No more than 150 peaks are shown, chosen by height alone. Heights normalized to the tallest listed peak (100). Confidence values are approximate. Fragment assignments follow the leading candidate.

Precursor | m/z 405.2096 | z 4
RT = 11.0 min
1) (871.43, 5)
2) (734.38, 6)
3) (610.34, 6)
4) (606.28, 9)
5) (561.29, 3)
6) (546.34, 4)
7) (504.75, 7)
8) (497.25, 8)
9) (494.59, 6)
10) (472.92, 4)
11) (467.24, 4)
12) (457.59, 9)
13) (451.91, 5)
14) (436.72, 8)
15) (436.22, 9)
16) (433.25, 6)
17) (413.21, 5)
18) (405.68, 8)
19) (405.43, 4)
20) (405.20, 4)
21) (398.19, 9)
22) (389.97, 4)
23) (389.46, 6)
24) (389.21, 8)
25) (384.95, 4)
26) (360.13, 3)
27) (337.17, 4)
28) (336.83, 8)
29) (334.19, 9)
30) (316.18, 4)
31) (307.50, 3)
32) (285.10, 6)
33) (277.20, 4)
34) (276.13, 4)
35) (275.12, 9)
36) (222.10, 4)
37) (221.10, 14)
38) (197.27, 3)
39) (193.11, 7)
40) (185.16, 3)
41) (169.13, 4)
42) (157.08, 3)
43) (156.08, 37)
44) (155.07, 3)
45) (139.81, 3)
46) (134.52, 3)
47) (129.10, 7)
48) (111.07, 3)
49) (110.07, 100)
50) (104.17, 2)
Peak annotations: y1 at 156.08; y5++ at 275.12; y6 at 606.28; y7 at 734.38; y8 at 871.43; y8++ at 436.22; y9++ at 504.75; y9+++ at 336.83; y10++ at 561.29; y12++++ at 334.19; b2 at 285.10; b3 at 398.19; b4 at 497.25; b5 at 610.34; b2-CH4SO at 221.10; b4-CH4SO at 433.25; b5-CH4SO at 546.34; precursor-CH4SO++++ at 389.21; Imm-H at 110.07; Imm-H 13C at 111.07; y1 13C at 157.08; b2-CH4SO 13C at 222.10; y9+++ 13C at 337.17; precursor-CH4SO++++ 13C at 389.46; y8++ 13C at 436.72
Putative peptide: HM(ox)IVIHHKGGQAHH [0.80]; or H(ox)MIVIHHKGGQAHH [0.20]
Protein match: Semenogelin-2 (SEMG2, Q02383) | Protein positions: 124-137

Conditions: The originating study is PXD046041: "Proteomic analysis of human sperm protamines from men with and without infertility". The material is from Homo sapiens. Sample details: material: sperm; extract: acid-extracted protamines, gel bands of protamine 1 and 2. Digestion of the proteins employed chymotrypsin. Which instrument? Orbitrap Fusion Lumos.